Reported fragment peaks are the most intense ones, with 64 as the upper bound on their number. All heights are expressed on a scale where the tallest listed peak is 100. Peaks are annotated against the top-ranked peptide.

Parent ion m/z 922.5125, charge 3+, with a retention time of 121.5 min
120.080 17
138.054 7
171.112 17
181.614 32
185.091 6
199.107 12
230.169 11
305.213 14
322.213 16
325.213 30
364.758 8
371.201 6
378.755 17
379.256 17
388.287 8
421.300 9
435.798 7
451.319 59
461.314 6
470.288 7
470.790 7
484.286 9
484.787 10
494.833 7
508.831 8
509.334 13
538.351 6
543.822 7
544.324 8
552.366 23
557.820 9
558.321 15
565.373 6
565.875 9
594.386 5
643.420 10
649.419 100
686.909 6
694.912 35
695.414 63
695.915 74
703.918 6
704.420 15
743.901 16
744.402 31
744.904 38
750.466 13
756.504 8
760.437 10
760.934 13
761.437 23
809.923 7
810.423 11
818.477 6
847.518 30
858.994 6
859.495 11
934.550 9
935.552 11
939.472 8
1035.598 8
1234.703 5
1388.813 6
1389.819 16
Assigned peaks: 451.32 = y1 | 552.37 = y2 | 649.42 = y3 | 325.21 = y3++ | 750.47 = y4 | 847.52 = y5 | 934.55 = y6 | 1035.60 = y7 | 461.31 = b1 | 371.20 = b3++ | 484.29 = b5++ | 557.82 = b6++ | 743.90 = b10++ | 643.42 = b3-H3PO4 | 322.21 = b3-H3PO4++ | 756.50 = b4-H3PO4 | 378.76 = b4-H3PO4++ | 508.83 = b6-H3PO4++ | 565.37 = b7-H3PO4++ | 1388.81 = b10-H3PO4 | 694.91 = b10-H3PO4++ | 760.44 = b11-H3PO4++ | 171.11 = int LG | 185.09 = int SP | 199.11 = int PT | 120.08 = immonium F | 305.21 = tag ion | 484.79 = b5++ M+1 | 760.93 = b11-H3PO4++ M+1 | 761.44 = b11-H3PO4++ M+2 | 935.55 = y6 M+1
Best match: (+304.21)-RLS(+79.97)LLFLGSDMITSPTPTK(+304.21), very high
Modifications: a TMTpro tag on the N-terminus, phosphorylation on S3 and a TMTpro tag on K19
Elemental formula: C109[13C]14H208N25[15N]4O37PS
Calculated mass: 2764.5095 Da
Explained intensity: 53%
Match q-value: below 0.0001
Protein match: Ral guanine nucleotide dissociation stimulator-like 1 (RGL1, Q9NZL6)
Location: 518-536
Organism: Homo sapiens
Precursor neutral mass: 2764.516 Da
Residues whose order the peaks leave open: L2-S3, L7-D10, M11-I12

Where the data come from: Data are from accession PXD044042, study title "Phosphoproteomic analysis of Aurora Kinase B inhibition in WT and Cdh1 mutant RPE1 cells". Biological source: Homo sapiens. The sample: strain: RPE1; material: cells; tmt mix: wild type and Cdh1 mutant, barasertib and untreated. Protein cleavage by trypsin. Recorded with HCD fragmentation (instrument: Orbitrap Eclipse).